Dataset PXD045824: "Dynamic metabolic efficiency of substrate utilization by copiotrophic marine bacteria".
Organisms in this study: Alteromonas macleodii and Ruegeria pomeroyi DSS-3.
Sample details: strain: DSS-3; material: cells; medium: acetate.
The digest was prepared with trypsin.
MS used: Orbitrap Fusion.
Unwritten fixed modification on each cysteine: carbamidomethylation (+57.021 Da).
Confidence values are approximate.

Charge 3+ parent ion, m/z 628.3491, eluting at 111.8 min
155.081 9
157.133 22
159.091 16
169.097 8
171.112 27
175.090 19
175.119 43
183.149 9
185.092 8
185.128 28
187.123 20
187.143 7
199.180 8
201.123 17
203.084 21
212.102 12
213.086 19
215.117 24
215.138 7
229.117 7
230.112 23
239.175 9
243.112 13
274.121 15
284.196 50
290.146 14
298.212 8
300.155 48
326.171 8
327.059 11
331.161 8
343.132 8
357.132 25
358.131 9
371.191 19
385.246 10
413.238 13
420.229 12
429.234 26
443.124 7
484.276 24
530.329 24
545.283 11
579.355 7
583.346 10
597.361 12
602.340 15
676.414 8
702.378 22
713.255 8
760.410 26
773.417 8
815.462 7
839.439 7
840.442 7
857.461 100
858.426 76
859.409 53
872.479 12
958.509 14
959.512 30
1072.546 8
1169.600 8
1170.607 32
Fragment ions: {"157.133": "a2", "159.091": "immonium W", "175.119": "y1", "185.128": "b2", "212.102": "internal-TGA-H2O", "230.112": "internal-TGA", "284.196": "internal-ALV", "298.212": "internal-IAL", "300.155": "b3", "331.161": "internal-TQT", "371.191": "internal-ADIA", "385.246": "a4", "413.238": "b4", "420.229": "y8-H2O++", "429.234": "y8++", "484.276": "b5", "579.355": "b6-H2O", "597.361": "b6", "602.340": "y5", "760.410": "y7", "840.442": "y8-NH3", "857.461": "y8", "958.509": "y9", "1169.600": "y11-H2O"}
Sequence: IADIALVTQTPGTGAIWR
Confidence: high
PTMs: none | Precursor error: -3.1 ppm | Explained intensity: 46% | Bonds covered: 10 of 17 | Protein match: diguanylate cyclase (SPO2753, Q5LPU6) | Protein's organism: Ruegeria pomeroyi | Neutral mass: 1882.025 Da | Stretches of unproven order: I1-A2, V7-Q9, G12-T13, G14-W17